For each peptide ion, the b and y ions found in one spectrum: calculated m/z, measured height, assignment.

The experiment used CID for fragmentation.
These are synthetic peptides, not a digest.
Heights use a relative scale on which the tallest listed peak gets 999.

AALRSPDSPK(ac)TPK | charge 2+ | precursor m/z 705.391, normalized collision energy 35
244.166|330 y2
256.166|10 b3
345.213|140 y3
356.193|10 b7^2
412.267|170 b4
448.235|10 b9^2
456.245|180 y8^2
499.299|110 b5
515.319|80 y4
533.288|100 b10^2
577.812|20 y10^2
583.812|150 b11^2
596.352|20 b6
612.372|210 y5
632.338|40 b12^2
634.354|40 y11^2
699.404|629 y6
711.378|929 b7
798.410|370 b8
814.430|10 y7
895.463|30 b9
911.483|150 y8
998.515|170 y9
1065.569|320 b10
1154.616|10 y10
1166.616|999 b11
1263.669|20 b12

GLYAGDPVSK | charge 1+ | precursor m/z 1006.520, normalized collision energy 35
334.176|10 b3
405.213|10 b4
430.266|999 y4
545.293|40 y5
577.262|50 b6
602.314|100 y6
673.352|150 y7
674.314|20 b7
773.383|340 b8
836.415|190 y8
860.415|210 b9

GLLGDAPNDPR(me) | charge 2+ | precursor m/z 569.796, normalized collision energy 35
171.113|20 b2
189.135|90 y1
284.197|90 b3
286.187|959 y2
306.659|10 y5^2
341.218|50 b4
342.177|30 y6^2
399.691|50 y7^2
401.214|20 y3
428.201|50 y8^2
456.245|230 b5
484.743|490 y9^2
515.257|20 y4
527.282|430 b6
541.285|190 y10^2
612.310|669 y5
683.347|370 y6
738.378|10 b8
798.374|110 y7
853.405|999 b9
855.396|390 y8
950.458|90 b10
968.480|40 y9

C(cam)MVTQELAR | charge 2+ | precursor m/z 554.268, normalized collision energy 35
175.119|34 y1
244.645|11 y4^2
246.156|125 y2
292.078|352 b2
359.240|125 y3
391.147|488 b3
408.732|34 y7^2
474.253|57 y8^2
488.283|182 y4
492.194|91 b4
616.341|238 y5
620.253|34 b5
717.389|999 y6
749.296|57 b6
816.457|863 y7
862.380|114 b7
933.417|45 b8
947.498|23 y8

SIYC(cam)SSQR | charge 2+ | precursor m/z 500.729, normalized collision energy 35
175.119|111 y1
201.123|125 b2
303.178|28 y2
319.140|28 y5^2
364.187|55 b3
390.210|69 y3
400.671|999 y6^2
457.213|55 y7^2
477.242|166 y4
524.217|42 b4
611.249|28 b5
637.272|194 y5
698.281|28 b6
800.336|500 y6
826.340|139 b7

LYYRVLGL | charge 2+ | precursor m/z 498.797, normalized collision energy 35
189.123|160 y2
277.155|190 b2
302.207|60 y3
348.197|10 b5^2
360.724|10 y6^2
401.276|40 y4
404.739|60 b6^2
433.250|210 b7^2
440.218|50 b3
442.255|80 y7^2
557.377|70 y5
596.319|50 b4
695.388|100 b5
720.440|999 y6
808.472|519 b6
865.493|150 b7
883.504|70 y7

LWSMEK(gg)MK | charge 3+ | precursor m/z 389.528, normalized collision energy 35
147.113|120 y1
260.649|300 y3^2
278.153|260 y2
300.171|410 b2
325.171|40 y4^2
434.207|739 y6^2
445.215|90 b6^2
510.736|40 b7^2
518.243|300 b4
520.291|270 y3
527.246|999 y7^2
647.286|30 b5
649.334|230 y4
780.374|10 y5